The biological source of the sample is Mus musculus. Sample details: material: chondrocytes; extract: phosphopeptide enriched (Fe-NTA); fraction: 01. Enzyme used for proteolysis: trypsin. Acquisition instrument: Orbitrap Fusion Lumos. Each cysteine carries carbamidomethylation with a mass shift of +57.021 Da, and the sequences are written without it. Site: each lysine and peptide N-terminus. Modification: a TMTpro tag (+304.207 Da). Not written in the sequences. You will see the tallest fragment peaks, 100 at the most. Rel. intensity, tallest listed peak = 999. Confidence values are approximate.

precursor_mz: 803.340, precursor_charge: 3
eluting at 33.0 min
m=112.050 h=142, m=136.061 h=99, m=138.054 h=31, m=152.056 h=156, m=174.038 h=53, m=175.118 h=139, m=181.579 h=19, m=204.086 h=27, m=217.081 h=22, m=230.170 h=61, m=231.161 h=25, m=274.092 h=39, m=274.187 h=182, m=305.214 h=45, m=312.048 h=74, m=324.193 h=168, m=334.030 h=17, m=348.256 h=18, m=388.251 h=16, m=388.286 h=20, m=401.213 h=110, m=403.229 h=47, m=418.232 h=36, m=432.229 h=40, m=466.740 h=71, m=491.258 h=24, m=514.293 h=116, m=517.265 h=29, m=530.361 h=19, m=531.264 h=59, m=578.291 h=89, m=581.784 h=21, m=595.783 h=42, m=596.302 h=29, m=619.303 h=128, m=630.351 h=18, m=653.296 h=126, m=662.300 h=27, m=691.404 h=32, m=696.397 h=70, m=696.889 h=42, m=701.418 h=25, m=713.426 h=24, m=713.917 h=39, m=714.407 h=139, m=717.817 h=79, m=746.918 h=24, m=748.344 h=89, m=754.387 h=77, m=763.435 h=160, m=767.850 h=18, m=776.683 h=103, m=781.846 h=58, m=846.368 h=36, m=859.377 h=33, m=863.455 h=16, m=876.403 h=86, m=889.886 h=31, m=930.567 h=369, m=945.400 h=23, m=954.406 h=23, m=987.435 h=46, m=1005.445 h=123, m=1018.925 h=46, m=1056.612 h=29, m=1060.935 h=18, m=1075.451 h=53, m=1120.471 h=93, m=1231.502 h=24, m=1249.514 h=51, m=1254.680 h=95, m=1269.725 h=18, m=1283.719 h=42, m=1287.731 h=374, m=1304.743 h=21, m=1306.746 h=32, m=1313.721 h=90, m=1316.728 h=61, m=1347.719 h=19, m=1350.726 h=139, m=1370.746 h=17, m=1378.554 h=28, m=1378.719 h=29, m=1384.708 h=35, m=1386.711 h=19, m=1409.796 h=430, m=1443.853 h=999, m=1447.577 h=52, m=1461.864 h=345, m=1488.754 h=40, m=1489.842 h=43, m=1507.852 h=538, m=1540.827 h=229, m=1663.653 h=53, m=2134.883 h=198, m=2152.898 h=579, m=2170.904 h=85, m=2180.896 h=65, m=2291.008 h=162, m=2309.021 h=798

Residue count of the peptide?
It contains 17 residues.

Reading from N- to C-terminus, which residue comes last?
Residue: arginine (R).

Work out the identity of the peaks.
- 175.118: y1
- 274.187: y2
- 403.229: y3
- 619.303: y5
- 748.344: y6
- 876.403: y7
- 1005.445: y8
- 1120.471: y9
- 1249.514: y10
- 1378.554: y11
- 231.161: b1 2+
- 324.193: b3 2+
- 863.455: b5
- 432.229: b5 2+
- 859.377: y7-NH3
- 987.435: y8-H2O
- 1231.502: y10-H2O
- 1447.577: y12-H3PO4
- 1663.653: y14-H3PO4
- 630.351: b3-NH3
- 466.740: b6-H3PO4 2+
- 531.264: b7-H3PO4 2+
- 595.783: b8-H3PO4 2+
- 653.296: b9-H3PO4 2+
- 717.817: b10-H3PO4 2+
- 781.846: b11-H3PO4 2+
- 846.368: b12-H3PO4 2+
- 889.886: b13-H3PO4 2+
- 954.406: b14-H3PO4 2+
- 1018.925: b15-H3PO4 2+
- 305.214: intact tag

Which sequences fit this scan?
1) RADSES[+79.9663]EEDEQESEEVR (prob. 99%)

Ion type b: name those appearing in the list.
b1, b3 and b5.